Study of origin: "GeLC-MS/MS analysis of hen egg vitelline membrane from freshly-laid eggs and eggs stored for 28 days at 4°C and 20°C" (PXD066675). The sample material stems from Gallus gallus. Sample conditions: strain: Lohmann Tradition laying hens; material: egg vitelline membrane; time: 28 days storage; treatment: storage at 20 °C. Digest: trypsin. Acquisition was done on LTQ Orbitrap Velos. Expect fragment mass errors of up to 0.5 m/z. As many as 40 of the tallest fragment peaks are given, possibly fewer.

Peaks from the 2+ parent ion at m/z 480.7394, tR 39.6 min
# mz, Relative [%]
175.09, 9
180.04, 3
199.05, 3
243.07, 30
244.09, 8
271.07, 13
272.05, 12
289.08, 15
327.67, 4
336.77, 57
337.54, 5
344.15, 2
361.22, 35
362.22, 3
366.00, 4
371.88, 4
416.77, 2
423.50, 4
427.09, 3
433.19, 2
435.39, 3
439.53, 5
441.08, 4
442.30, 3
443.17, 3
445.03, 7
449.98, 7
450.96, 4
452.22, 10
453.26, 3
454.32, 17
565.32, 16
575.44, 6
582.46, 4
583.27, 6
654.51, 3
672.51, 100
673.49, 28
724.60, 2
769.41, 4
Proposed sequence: QC[Carbamidomethyl]PTLWR (firm, 99%)
Molecular formula: C42H65N13O11S | Calculated mass: 959.4647 Da | Intensity explained: 62% | Bonds covered: 5 of 6 | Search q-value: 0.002 | Order not shown by the fragments: T4-L5
Marked peaks:
| m/z | ion |
|---|---|
| 175.09 | y1 |
| 271.07 | b2-18 |
| 289.08 | b2 |
| 336.77 | y5^2 |
| 344.15 | y2-17 |
| 361.22 | y2 |
| 362.22 | y2 13C |
| 416.77 | y6^2 |
| 575.44 | y4 |
| 583.27 | b5-17 |
| 672.51 | y5 |
| 673.49 | y5 13C |
| 769.41 | b6-17 |